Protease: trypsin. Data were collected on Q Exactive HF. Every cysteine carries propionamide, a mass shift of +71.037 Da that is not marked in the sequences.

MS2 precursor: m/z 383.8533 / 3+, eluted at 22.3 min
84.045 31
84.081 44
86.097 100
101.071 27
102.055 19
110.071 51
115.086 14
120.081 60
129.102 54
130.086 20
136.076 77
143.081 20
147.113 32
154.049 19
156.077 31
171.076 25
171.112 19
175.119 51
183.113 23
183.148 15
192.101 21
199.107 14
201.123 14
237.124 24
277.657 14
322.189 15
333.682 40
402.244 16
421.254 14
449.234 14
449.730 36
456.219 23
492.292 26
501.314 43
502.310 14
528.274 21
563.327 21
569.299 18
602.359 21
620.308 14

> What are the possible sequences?
SM(ox)QSHAAVFR, almost certain

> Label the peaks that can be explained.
{"175.119": "y1", "322.189": "y2", "421.254": "y3", "492.292": "y4", "563.327": "y5", "449.234": "y8-H2O^2", "449.730": "y8-NH3^2", "171.076": "b2-CH4SO", "84.045": "Q-NH3 immonium", "101.071": "Q immonium", "110.071": "H immonium", "120.081": "F immonium"}

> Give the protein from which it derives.
Succinate dehydrogenase [ubiquinone] flavoprotein subunit, mitochondrial (SDHA, P31039), residues 519 to 528.

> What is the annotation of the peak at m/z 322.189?
m/z 322.189, ion y2, the last 2 residues (FR), charge 1+.

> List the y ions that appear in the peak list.
y1, y2, y3, y4 and y5.

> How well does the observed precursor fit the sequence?
Calculated m/z: 383.8538; error: -1.4 ppm.